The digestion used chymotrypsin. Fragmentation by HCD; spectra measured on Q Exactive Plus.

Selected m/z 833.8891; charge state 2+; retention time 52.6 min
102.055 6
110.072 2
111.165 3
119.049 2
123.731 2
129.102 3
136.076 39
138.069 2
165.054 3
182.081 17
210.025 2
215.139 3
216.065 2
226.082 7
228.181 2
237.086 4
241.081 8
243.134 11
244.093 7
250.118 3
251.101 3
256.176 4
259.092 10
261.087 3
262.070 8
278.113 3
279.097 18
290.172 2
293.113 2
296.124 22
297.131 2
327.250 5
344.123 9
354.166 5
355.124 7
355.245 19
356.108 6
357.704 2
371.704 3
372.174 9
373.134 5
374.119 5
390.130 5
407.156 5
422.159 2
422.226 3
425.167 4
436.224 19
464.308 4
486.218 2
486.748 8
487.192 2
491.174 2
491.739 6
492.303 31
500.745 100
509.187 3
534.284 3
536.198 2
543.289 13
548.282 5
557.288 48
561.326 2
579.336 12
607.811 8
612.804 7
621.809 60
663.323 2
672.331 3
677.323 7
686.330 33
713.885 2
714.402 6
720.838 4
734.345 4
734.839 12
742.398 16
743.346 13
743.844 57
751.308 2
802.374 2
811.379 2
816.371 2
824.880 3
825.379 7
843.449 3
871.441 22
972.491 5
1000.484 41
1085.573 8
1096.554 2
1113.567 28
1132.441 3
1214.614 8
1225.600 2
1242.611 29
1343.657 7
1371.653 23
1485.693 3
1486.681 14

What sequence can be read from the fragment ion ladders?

The neutral mass calculated from the precursor m/z 833.8891 and charge 2+ is 1665.764 Da.

y series, reading in from the C-terminus, initial value water plus a proton (19.018):
y1 182.081: +163.063 = Y
y2 296.124: +114.043 = N
y3 425.167: +129.043 = E
What remains between the final y ion and the whole peptide (MH+)? 1241.60 = residues left unassigned

b ladder, starting at 1.007 for a proton, read from the N-terminus:
b2 256.176: +255.169 = a gap consistent with R + V
b3 355.245: +99.069 = V
b4 492.303: +137.058 = H
b5 579.336: +87.033 = S
b6 742.398: +163.062 = Y
b7 871.441: +129.043 = E
b8 1000.484: +129.043 = E
b9 1113.567: +113.083 = L/I
b10 1242.611: +129.044 = E
b11 1371.653: +129.042 = E
b12 1485.693: +114.040 = N
The whole peptide (MH+ - H2O) lies 163.07 above the last b ion, matching Y

These steps get as far as [255.169 Da]VHSYEELEENY, leaving the gaps open. L is written for L/I.

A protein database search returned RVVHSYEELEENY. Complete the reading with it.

255.169 Da is RV, whose residues add up to 255.170.
Calculated mass 1665.763 Da; observed 1665.764 Da.

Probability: 0.99
Ion assignments:
* 182.081 = y1
* 296.124 = y2
* 425.167 = y3
* 256.176 = b2
* 355.245 = b3
* 492.303 = b4
* 579.336 = b5
* 742.398 = b6
* 371.704 = b6²⁺
* 871.441 = b7
* 436.224 = b7²⁺
* 1000.484 = b8
* 500.745 = b8²⁺
* 1113.567 = b9
* 557.288 = b9²⁺
* 1242.611 = b10
* 621.809 = b10²⁺
* 1371.653 = b11
* 686.330 = b11²⁺
* 1485.693 = b12
* 743.346 = b12²⁺
* 278.113 = y2-H2O
* 279.097 = y2-NH3
* 407.156 = y3-H2O
* 536.198 = y4-H2O
* 561.326 = b5-H2O
* 491.739 = b8-H2O²⁺
* 548.282 = b9-H2O²⁺
* 612.804 = b10-H2O²⁺
* 677.323 = b11-H2O²⁺
* 734.345 = b12-H2O²⁺
* 734.839 = b12-NH3²⁺
* 228.181 = a2
* 327.250 = a3
* 464.308 = a4
* 714.402 = a6
* 843.449 = a7
* 972.491 = a8
* 1085.573 = a9
* 1214.614 = a10
* 1343.657 = a11
* 824.880 = prec-H2O²⁺
* 825.379 = prec-NH3²⁺
* 215.139 = internal EL-CO
* 226.082 = internal EN-H2O
* 241.081 = internal EE-H2O
* 243.134 = internal EL
* 244.093 = internal EN
* 251.101 = internal SY
* 259.092 = internal EE
* 293.113 = internal YE
* 354.166 = internal EEL-H2O
* 355.124 = internal EEN-H2O
* 372.174 = internal EEL
* 373.134 = internal EEN
* 422.159 = internal YEE
* 486.218 = internal LEEN
* 509.187 = internal SYEE
* 102.055 = Imm-E
* 110.072 = Imm-H
* 136.076 = Imm-Y